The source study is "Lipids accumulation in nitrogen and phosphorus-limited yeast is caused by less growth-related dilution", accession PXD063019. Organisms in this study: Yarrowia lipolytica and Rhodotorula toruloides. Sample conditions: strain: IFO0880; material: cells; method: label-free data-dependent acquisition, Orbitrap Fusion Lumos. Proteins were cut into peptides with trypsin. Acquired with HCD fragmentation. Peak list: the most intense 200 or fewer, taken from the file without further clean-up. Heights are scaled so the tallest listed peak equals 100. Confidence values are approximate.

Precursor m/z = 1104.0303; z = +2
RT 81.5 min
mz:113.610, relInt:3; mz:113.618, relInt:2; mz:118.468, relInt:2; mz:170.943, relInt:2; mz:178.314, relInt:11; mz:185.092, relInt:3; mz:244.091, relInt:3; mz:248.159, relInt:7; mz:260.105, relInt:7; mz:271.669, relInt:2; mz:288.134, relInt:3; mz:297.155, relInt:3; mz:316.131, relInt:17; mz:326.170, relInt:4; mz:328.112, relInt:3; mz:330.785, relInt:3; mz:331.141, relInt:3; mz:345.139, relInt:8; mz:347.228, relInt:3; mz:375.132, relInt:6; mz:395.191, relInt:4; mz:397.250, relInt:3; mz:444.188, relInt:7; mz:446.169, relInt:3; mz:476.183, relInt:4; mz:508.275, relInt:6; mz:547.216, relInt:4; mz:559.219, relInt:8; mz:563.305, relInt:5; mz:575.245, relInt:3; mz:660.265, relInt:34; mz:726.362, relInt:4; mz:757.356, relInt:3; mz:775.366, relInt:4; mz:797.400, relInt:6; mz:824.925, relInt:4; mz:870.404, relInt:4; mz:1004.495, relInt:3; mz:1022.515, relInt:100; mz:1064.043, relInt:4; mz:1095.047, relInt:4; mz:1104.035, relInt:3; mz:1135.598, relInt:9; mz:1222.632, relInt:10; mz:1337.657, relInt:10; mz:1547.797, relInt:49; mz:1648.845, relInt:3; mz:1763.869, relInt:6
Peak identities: 185.09 (b2+); 244.09 (internal QD); 248.16 (y2+); 260.11 (internal MQ); 288.13 (a3+); 297.16 (internal PQA); 316.13 (b3+); 326.17 (internal PID); 331.14 (internal AMQ); 345.14 (internal QDT); 347.23 (y3+); 375.13 (internal MQD); 444.19 (b4+); 446.17 (internal AMQD); 476.18 (internal MQDT); 559.22 (b5+); 563.31 (y5+); 575.25 (internal PQAYD); 660.27 (b6+); 726.36 (y6+); 797.40 (y7+); 824.93 (y15++); 870.40 (b8+); 1004.50 (y9-H2O+); 1022.52 (y9+); 1104.04 (precursor++); 1135.60 (y10+); 1222.63 (y11+); 1337.66 (y12+); 1547.80 (y14+); 1648.85 (y15+); 1763.87 (y16+)
Putative IDs: {"[Acetyl]-AAMQDTPIDSIPQAYDTVTK": "very strong, 99%"}
Mods: acetylation on the N-terminus
Chemical formula: C95H151N23O35S
Precursor mass error: -0.1 ppm
Matched intensity: 85%
Backbone bonds with an ion: 14 of 19
Measured neutral mass: 2206.046 Da
Order not fixed by the main ion series: A1-A2, P7-I8, P12-Q13, D16-T17, T19-K20